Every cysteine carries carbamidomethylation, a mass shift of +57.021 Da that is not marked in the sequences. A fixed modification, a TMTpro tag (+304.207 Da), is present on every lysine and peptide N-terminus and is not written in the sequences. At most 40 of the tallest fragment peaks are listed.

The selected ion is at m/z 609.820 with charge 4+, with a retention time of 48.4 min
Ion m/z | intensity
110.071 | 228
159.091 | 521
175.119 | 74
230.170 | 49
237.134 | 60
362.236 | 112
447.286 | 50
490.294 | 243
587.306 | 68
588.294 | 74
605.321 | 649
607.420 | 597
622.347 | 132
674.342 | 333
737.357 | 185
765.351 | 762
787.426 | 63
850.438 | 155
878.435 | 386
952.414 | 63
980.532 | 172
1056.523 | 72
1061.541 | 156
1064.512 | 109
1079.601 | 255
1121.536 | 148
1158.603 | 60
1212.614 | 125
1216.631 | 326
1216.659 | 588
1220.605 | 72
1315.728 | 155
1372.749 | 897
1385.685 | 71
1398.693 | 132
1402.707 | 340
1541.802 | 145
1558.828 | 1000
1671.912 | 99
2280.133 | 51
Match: GQDCIWGVHVEEDKR
Match confidence: 99%
Mods: only the fixed ones | Matched intensity: 79% | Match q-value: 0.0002 | Observed mass: 2435.251 Da
What each peak is: y_10 at 1558.828; y_9 at 1372.749; b_4 at 765.351; b_3 at 605.321; y_2 at 607.420; y_7 at 1216.659; imm(W) at 159.091; b_5 at 878.435; y_6 at 1079.601; b_2 at 490.294; imm(H) at 110.071; a_4 at 737.357; y_5 at 980.532; y_8 at 1315.728; a_5 at 850.438; b_7 at 1121.536; y_10-NH3 at 1541.802; b_1 at 362.236; b_6 at 1064.512; y_11 at 1671.912; y_1 at 175.119; b_3-NH3 at 588.294; b_8 at 1220.605; b_3-H2O at 587.306; int(VH) at 237.134

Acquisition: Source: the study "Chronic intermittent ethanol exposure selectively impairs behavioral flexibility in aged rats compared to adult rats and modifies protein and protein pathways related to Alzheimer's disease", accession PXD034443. Sample: Rattus norvegicus. Experimental condition: material: hippocampus; time: young adult (8 weeks old at start); tmt mix: ethanol gavage and water gavage rats; fraction: 21. Enzyme used for proteolysis: trypsin. Instrument = Q Exactive HF.